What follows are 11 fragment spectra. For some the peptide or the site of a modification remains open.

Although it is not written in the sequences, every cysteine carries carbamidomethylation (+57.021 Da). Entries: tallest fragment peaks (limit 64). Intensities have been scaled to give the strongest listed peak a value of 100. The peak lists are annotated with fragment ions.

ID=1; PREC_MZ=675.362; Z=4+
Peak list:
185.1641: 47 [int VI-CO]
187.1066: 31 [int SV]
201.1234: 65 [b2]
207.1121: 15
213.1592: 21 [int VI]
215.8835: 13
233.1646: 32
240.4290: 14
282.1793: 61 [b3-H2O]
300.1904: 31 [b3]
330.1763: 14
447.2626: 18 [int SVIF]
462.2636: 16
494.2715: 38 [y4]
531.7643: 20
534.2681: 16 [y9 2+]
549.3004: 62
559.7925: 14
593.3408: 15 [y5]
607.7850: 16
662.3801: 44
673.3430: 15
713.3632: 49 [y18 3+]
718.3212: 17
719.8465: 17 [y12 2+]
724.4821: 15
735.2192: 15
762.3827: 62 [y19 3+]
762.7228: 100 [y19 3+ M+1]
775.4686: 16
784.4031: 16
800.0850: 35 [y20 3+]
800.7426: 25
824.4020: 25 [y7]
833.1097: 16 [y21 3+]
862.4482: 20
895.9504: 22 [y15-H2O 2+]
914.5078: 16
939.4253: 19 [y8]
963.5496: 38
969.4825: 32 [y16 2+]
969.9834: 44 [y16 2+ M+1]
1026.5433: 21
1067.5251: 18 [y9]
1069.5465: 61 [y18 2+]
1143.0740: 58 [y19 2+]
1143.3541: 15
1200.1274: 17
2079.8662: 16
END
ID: ISVIFSLEELKEIEKDCAVYVGR with an M+1 precursor
Confidence in the match: 0.99

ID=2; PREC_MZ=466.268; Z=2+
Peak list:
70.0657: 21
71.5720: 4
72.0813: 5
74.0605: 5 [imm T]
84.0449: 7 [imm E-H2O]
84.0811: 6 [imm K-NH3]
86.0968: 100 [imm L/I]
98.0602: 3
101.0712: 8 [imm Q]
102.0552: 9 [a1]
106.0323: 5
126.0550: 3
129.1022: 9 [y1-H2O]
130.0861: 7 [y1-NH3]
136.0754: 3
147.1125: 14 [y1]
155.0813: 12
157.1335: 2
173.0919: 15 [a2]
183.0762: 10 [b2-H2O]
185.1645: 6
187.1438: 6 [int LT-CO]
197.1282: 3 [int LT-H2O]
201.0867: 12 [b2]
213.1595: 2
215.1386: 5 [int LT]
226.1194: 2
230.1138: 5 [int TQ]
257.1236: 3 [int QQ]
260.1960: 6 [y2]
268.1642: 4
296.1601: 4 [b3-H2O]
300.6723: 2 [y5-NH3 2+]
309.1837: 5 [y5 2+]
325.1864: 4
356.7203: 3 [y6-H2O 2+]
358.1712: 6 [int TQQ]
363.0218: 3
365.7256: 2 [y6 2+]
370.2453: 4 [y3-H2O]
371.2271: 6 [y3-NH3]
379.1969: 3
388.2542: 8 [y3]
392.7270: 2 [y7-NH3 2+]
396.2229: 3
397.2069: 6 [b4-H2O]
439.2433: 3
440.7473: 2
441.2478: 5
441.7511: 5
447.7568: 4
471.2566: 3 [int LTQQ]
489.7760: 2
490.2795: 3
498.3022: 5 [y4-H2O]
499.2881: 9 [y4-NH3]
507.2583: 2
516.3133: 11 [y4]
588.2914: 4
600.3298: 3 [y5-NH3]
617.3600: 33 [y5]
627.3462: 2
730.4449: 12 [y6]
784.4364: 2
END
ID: EALTQQLK with an M+1 precursor
Confidence in the match: 0.90

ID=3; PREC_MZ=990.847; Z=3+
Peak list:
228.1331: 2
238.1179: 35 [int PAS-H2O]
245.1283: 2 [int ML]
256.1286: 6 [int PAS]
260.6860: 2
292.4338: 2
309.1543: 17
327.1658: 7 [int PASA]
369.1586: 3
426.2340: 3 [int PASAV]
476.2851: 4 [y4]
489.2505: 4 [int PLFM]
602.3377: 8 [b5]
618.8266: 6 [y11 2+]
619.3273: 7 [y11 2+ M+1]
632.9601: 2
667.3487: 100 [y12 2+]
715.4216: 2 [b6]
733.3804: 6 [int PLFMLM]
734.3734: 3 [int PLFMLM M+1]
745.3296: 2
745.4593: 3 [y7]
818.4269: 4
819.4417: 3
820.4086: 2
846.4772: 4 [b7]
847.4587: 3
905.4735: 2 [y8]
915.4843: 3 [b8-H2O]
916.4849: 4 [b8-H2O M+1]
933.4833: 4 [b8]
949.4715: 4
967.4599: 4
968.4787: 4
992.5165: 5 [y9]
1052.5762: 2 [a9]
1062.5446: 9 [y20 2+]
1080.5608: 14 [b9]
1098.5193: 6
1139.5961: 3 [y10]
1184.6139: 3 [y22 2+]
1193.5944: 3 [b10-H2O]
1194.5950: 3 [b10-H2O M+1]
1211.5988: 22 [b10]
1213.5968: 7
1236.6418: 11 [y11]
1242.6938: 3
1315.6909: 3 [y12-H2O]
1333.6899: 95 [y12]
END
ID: IPLFMLMSFMPASAVPPFSCGVISTLR with an M+1 precursor
Confidence in the match: 0.99

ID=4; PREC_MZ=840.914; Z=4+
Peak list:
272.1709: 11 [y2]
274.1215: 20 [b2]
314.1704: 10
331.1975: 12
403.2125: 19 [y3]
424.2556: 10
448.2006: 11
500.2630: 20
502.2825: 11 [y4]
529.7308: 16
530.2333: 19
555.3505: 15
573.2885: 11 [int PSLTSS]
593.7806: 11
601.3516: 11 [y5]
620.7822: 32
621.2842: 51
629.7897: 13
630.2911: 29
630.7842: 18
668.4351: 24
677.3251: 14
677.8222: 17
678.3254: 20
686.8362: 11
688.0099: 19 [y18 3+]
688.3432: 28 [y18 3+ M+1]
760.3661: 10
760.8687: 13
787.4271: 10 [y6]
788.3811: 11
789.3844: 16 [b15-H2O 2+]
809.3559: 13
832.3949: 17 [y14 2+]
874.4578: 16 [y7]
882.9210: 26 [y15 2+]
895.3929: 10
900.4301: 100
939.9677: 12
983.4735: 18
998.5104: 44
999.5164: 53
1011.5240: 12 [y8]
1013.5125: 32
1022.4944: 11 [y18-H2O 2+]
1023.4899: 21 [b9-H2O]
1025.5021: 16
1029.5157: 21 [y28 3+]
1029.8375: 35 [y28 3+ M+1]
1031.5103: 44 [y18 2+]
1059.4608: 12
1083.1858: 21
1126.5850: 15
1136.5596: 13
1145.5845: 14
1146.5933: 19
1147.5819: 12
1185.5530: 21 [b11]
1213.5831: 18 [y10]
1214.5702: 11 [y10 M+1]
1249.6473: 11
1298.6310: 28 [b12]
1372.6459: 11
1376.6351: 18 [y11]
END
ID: ICGFQIAHNSGLPSLTSSLYSDHSWVVMPR with an M+1 precursor
Confidence in the match: 0.99

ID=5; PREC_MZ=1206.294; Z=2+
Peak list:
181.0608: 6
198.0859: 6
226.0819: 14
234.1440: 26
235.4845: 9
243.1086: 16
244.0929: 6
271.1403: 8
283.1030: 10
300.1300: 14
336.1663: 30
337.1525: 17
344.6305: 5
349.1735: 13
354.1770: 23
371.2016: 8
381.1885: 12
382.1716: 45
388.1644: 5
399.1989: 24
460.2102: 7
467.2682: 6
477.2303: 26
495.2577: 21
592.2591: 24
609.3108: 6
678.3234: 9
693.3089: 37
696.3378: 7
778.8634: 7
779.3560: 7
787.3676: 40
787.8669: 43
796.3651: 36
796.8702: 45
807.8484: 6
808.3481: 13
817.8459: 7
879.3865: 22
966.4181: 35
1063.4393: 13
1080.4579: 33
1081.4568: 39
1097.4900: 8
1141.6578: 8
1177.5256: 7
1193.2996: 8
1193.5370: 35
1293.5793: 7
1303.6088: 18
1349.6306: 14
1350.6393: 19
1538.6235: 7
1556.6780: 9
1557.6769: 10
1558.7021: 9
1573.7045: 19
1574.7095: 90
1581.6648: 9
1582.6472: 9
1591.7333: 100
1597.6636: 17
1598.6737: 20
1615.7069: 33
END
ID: unidentified

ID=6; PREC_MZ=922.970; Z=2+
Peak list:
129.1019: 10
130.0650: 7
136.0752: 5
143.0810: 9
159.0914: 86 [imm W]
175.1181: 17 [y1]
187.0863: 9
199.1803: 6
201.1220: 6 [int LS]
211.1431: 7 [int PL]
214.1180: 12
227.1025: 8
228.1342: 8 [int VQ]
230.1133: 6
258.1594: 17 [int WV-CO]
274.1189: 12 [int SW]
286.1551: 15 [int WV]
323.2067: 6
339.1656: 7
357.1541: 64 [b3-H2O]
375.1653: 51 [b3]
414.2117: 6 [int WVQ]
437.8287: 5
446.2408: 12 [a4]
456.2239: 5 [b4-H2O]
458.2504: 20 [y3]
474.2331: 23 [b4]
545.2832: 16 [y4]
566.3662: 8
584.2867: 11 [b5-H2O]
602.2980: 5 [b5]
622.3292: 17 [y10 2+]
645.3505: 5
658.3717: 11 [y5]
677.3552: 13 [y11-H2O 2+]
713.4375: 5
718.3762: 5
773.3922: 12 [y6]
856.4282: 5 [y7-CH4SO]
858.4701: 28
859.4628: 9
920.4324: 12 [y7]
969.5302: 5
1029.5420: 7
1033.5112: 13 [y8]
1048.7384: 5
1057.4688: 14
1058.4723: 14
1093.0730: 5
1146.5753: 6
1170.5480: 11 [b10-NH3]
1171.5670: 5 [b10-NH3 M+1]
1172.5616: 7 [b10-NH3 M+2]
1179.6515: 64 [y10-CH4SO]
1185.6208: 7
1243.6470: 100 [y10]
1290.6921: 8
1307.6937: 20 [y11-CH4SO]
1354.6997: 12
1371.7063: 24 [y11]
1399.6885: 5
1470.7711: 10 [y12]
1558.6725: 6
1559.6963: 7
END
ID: TSWVQPLLM[Oxidation]DLSPWR
Confidence in the match: 0.99

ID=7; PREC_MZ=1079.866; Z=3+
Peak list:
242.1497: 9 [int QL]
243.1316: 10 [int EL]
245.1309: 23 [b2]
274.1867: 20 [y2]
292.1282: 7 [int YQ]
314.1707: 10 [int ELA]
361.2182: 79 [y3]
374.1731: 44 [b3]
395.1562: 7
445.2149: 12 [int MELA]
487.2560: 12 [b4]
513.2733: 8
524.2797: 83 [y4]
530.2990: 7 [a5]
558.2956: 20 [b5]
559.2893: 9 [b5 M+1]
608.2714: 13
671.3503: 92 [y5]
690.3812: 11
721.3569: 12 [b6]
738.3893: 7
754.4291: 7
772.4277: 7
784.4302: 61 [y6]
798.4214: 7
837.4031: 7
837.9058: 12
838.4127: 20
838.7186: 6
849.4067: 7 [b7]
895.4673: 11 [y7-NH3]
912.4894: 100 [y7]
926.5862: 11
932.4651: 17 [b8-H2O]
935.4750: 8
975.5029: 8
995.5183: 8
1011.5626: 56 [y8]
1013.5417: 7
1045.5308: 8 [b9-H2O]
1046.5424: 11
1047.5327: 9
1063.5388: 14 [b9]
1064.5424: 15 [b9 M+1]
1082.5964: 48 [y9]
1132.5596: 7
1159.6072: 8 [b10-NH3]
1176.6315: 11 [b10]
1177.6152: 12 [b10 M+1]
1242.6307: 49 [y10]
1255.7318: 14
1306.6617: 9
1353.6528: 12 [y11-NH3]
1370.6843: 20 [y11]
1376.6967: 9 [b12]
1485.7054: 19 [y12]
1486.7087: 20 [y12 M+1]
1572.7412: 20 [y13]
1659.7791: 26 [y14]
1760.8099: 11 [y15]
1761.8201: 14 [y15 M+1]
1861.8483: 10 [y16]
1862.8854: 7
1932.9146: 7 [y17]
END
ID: LMELAYQTLLEATTSSDQCAVQLFYSVR
Confidence in the match: 0.99

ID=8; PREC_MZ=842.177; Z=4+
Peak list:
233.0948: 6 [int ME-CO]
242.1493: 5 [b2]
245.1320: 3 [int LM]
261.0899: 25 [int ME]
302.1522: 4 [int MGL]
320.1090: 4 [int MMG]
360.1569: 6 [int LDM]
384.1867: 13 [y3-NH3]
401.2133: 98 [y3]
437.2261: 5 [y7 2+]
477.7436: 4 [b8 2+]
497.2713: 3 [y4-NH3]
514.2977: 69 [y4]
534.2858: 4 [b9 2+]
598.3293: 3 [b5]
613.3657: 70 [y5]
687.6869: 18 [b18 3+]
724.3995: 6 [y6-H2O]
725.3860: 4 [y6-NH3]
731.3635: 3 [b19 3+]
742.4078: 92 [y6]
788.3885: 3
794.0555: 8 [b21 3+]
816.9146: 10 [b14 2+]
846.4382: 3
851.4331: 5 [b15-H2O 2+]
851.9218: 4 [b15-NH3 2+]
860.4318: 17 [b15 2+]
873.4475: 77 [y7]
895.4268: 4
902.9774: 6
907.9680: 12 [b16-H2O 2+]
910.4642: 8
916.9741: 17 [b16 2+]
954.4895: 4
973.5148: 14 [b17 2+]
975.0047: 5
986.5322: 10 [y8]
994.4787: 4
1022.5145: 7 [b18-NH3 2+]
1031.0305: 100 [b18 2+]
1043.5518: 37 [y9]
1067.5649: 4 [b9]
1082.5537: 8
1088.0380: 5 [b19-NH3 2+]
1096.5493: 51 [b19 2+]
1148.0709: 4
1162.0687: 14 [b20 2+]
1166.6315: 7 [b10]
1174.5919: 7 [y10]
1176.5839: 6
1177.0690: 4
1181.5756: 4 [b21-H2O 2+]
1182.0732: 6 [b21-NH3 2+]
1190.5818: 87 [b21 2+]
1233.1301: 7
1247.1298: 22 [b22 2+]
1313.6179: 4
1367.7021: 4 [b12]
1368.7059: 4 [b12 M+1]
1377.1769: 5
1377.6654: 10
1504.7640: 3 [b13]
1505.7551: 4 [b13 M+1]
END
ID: LQEARPCVIVSNHQSILDMMGLMEVLPER
Confidence in the match: 0.99

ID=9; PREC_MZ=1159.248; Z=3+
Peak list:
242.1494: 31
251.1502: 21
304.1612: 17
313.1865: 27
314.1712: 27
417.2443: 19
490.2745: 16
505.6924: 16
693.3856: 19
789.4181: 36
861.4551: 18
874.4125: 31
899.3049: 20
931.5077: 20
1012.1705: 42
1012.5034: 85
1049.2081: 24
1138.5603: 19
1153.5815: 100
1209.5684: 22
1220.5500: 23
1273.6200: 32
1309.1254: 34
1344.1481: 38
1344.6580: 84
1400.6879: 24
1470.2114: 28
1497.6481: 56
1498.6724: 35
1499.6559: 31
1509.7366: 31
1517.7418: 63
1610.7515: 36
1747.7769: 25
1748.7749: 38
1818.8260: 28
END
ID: none found

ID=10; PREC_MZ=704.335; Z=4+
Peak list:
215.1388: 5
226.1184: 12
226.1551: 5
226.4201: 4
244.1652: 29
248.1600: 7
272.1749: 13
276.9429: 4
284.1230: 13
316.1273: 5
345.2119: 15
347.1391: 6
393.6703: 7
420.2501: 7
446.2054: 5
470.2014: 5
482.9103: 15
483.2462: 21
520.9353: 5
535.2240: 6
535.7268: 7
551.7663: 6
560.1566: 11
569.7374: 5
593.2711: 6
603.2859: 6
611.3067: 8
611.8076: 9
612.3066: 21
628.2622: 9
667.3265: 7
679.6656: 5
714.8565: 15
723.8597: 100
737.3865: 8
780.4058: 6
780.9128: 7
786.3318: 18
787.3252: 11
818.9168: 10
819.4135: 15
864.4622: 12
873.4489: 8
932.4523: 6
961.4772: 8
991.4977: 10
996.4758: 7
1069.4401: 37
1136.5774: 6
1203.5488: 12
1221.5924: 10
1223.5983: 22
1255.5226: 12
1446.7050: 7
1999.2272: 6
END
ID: no confident match

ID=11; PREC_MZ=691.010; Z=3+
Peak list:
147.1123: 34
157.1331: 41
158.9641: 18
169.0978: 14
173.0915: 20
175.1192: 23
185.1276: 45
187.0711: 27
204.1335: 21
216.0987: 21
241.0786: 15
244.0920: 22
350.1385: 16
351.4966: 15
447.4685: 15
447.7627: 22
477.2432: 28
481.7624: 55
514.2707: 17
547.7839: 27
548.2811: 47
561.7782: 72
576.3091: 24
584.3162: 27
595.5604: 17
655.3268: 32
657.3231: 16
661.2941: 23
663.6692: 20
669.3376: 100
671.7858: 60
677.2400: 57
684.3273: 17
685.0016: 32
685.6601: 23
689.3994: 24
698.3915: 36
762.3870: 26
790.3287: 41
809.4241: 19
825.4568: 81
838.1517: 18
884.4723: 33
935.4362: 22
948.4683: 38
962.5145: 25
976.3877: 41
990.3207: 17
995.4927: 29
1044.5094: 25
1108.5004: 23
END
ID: not identified

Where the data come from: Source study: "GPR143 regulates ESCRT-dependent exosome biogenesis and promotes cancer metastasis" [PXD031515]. Origin (species): Homo sapiens. The measurements were made on Q Exactive.